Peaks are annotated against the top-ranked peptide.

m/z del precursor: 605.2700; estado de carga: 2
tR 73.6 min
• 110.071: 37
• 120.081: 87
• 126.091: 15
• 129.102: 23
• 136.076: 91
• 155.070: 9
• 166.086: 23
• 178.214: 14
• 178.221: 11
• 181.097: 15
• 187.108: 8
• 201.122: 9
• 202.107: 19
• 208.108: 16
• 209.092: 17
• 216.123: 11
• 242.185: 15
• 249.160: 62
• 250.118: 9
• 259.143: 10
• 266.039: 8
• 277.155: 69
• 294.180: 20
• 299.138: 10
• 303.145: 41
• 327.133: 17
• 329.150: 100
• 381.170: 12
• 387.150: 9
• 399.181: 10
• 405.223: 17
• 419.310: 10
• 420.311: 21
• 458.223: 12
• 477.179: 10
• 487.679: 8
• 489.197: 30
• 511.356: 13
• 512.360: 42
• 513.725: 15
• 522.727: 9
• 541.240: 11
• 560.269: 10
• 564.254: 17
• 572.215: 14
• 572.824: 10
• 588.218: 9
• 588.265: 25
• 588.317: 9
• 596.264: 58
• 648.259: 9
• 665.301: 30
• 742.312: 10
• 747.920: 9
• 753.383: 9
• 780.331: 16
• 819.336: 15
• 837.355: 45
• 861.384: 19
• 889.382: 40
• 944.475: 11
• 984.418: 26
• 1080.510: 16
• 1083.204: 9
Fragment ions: 166.09 [y1], 303.15 [y2], 564.25 [y5], 665.30 [y6], 780.33 [y7], 837.36 [y8], 984.42 [y9], 541.24 [y10^2+], 522.73 [b10^2+], 819.34 [y8-H2O], 208.11 [b2-H2O], 209.09 [b2-NH3], 742.31 [b8-H2O], 889.38 [b9-H2O], 513.73 [b10-H2O^2+], 596.26 [parent-H2O^2+], 110.07 [immonium H], 120.08 [immonium F]
Top candidate: QPFGDTGGFHF
Probability: 0.99
Mods: none
Monoisotopic mass: 1208.5251 Da
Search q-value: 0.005
From protein: E3 ubiquitin-protein ligase RNF5 (RNF5, Q99942)
Location: 112-122
Species: Homo sapiens
Observed mass: 1208.525 Da
Order not shown by the fragments: G7-F9

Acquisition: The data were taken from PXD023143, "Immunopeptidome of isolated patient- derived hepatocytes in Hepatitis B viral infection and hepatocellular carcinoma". The sample under study is from Homo sapiens. Sample details: extract: HLA-I bound peptides (immunoprecipitation). No protease was used to prepare these peptides. Fragmentation was carried out by HCD, with Orbitrap Fusion Lumos as the instrument.